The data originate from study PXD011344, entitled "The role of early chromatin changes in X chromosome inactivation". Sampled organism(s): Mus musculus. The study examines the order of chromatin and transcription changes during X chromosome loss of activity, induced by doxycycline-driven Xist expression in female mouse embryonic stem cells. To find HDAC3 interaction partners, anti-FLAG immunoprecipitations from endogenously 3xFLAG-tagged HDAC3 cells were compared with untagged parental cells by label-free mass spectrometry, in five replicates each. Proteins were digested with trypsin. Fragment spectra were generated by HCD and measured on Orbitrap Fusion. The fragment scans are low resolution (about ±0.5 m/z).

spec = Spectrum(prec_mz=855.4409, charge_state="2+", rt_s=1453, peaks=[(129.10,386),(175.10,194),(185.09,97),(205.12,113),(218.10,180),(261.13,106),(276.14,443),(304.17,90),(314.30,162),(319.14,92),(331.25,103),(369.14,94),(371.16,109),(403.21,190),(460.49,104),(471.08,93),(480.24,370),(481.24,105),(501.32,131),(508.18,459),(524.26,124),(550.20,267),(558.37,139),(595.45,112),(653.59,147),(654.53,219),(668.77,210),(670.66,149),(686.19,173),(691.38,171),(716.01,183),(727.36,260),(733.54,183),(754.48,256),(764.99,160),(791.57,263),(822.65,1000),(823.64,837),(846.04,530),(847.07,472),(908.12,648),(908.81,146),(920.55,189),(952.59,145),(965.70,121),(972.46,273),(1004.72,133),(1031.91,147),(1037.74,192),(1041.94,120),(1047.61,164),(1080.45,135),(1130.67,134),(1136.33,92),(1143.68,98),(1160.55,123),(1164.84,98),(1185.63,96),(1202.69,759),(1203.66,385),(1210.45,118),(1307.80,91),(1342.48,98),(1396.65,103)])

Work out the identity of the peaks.
218.10 (y2), 403.21 (y4), 550.20 (y5), 920.55 (y9), 1202.69 (y12), 1396.65 (y14), 371.16 (b4), 508.18 (b5), 1047.61 (b11), 524.26 (b11++), 1160.55 (b12), 654.53 (b13++), 129.10 (y1-H2O), 1185.63 (y12-NH3), 480.24 (a5), 691.38 (a7), 846.04 (parent-H2O++), 1203.66 (y12 isotope)

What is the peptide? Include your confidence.
GQQGHPNASAVLFGQAK (confidence 99%)

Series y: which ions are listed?
y2, y4, y5, y9, y12 and y14.

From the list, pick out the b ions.
b4, b5, b11, b12 and b13.